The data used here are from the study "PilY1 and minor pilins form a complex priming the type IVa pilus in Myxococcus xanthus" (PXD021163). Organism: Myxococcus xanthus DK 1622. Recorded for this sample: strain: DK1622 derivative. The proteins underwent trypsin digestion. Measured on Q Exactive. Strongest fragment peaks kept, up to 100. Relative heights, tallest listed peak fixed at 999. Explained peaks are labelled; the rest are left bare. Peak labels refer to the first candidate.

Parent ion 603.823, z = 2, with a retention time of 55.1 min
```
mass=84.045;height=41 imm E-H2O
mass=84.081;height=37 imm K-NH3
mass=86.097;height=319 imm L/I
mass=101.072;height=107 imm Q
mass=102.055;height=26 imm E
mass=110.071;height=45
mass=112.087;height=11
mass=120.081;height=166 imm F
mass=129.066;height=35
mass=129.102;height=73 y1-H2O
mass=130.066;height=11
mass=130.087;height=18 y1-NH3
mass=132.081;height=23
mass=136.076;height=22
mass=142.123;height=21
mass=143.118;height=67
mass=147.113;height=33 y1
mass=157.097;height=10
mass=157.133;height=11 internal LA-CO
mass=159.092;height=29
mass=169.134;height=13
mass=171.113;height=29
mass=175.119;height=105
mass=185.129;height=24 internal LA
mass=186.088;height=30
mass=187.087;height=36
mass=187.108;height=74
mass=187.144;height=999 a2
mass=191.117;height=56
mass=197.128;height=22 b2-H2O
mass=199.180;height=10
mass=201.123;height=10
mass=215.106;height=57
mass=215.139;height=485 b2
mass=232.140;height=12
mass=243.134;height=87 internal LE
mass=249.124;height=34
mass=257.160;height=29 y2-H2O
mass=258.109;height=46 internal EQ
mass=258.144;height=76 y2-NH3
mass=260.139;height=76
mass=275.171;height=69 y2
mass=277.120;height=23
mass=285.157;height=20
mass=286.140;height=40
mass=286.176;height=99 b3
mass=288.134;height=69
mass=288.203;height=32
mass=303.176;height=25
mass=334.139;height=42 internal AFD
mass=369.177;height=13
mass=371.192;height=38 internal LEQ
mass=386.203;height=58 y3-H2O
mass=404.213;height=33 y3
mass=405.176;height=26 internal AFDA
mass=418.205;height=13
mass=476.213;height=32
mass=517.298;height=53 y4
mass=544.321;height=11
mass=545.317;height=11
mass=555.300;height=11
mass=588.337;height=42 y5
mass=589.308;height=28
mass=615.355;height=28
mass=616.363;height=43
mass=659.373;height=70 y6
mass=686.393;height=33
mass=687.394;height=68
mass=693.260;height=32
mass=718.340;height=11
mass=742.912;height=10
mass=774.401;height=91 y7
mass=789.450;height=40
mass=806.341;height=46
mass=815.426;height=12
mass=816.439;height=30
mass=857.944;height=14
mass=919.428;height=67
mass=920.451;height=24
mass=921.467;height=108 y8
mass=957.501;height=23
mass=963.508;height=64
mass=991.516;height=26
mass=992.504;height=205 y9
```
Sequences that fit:
* TLAFDAALEQK - 0.99
Intensity explained: 67%
Bonds covered: 9 of 10
Measured neutral mass: 1205.631 Da
Order not shown by the fragments: T1-L2